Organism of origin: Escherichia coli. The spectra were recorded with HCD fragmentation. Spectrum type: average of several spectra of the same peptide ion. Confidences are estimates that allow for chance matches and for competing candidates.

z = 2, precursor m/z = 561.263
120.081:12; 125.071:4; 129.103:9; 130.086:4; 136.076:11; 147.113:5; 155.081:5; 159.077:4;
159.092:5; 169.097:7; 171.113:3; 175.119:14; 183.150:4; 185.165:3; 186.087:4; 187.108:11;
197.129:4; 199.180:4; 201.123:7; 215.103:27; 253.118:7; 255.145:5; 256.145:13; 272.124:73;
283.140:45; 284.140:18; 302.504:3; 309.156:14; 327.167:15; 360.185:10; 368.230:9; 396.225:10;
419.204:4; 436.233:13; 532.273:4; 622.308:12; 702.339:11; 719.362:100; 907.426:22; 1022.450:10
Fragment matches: y1 +R at 175.119, y3 +FN at 436.233, y4 +W at 622.308, y5 +P at 719.362, y5++ at 360.185, y7 +GM at 907.426, y8 +D at 1022.450, b2 +VD at 215.103, b3 +G at 272.124, y3-NH3 at 419.204, y5-NH3 at 702.339, a2 at 187.108, internal PW-CO at 256.145, internal PW at 284.140, F immonium at 120.081, W immonium at 159.092
Leading candidate: VDGMPWFNR
Est. probability: 0.99
PTMs: none
Theoretical neutral mass: 1120.5124 Da
Share of listed intensity explained: 65%